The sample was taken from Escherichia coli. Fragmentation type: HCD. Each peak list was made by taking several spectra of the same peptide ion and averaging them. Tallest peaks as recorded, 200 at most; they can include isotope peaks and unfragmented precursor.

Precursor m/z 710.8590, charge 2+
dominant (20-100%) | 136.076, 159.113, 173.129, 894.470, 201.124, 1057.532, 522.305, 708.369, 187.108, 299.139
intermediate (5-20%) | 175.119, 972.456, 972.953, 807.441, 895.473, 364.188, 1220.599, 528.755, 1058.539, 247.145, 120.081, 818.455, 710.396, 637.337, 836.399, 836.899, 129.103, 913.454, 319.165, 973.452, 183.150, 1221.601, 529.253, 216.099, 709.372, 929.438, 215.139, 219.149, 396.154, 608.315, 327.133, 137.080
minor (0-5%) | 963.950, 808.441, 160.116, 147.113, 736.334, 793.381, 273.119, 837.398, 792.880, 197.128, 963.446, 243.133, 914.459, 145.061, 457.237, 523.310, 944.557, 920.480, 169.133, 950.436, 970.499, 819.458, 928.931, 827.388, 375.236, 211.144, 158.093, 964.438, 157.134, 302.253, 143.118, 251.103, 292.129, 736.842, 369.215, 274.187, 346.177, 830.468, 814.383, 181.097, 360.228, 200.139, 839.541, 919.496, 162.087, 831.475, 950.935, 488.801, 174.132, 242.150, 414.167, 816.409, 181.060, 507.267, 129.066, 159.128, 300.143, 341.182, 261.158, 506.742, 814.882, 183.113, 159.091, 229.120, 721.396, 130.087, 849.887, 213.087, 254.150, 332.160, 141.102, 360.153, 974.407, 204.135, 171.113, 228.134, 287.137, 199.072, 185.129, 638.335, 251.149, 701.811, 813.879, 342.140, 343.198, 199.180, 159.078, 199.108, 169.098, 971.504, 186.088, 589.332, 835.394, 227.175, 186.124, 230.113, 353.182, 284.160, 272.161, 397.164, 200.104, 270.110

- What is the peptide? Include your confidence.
  SLYYSVADFTVR
Probability correct: 99%

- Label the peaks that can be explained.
  120.081 [Imm-F]; 136.076 [Imm-Y]; 137.080 [Imm-Y 13C]; 143.118 [internal-VA-CO]; 158.093 [y1-NH3]; 159.113 [internal-SV-CO]; 160.116 [internal-SV-CO 13C]; 169.098 [internal-SV-H2O]; 171.113 [internal-VA]; 173.129 [a2]; 174.132 [a2 13C]; 175.119 [y1]; 183.113 [b2-H2O]; 187.108 [internal-SV]; 201.124 [b2]; 251.103 [internal-YS]; 274.187 [y2]; 299.139 [internal-YY-CO]; 300.143 [internal-YY-CO 13C]; 327.133 [internal-YY]; 346.177 [b3-H2O]; 364.188 [b3]; 375.236 [y3]; 396.154 [internal-YYS-H2O]; 397.164 [internal-YYS-H2O 13C]; 414.167 [internal-YYS]; 522.305 [y4]; 523.310 [y4 13C]; 637.337 [y5]; 638.335 [y5 13C]; 708.369 [y6]; 709.372 [y6 13C]; 807.441 [y7]; 808.441 [y7 13C]; 894.470 [y8]; 895.473 [y8 13C]; 1057.532 [y9]; 1058.539 [y9 13C]; 1220.599 [y10]; 1221.601 [y10 13C]

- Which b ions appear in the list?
  b2 and b3.